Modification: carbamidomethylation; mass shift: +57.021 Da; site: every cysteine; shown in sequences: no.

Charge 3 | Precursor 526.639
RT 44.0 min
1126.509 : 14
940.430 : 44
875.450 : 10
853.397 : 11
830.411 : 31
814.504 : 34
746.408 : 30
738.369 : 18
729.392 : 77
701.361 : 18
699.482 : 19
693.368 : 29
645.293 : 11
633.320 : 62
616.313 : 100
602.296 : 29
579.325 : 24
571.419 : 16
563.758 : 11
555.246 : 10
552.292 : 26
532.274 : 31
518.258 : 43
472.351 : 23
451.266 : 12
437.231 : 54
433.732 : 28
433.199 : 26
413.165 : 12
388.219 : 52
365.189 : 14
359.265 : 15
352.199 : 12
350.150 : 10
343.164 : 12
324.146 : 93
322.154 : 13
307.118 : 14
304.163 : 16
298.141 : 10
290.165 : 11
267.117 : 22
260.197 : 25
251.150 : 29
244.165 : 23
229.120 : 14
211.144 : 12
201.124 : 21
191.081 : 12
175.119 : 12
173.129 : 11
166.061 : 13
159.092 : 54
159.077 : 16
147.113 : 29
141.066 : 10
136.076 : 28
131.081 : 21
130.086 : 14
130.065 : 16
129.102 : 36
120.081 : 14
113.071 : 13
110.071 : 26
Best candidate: LHTVQNADQVLVLK, probability 99%
Share of listed intensity explained: 23%
Cleavages seen: 12 of 13
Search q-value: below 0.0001
Protein: Antigen peptide transporter 2 (Tap2, P36371)
Residues: 662-675
Protein's organism: Mus musculus
Neutral mass: 1576.895 Da
Residues whose order the peaks leave open: L1-H2
Fragment ions: y1 (147.11), y2 (260.20), y3 (359.27), y4 (472.35), y5 (571.42), y6 (699.48), y7 (814.50), b2 (251.15), b3 (352.20), b4 (451.27), b5 (579.33), b5²⁺ (290.17), b6 (693.37), y1-H2O (129.10), y1-NH3 (130.09), int. DQV (343.16), imm(H) (110.07)
Looks chimeric with: KVAGMDVELTVEER (3+), giving y1 (175.12), y2 (304.16), y4 (532.27), b6 (602.30), y5 (633.32), b7 (701.36), y6 (746.41), b8 (830.41), y7 (875.45)

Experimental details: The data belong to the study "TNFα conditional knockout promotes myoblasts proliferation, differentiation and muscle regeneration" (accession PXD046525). The biological source of the sample is Mus musculus. Peptides were produced with trypsin as the protease. Instrument: Orbitrap Exploris 480 (fragmentation by HCD).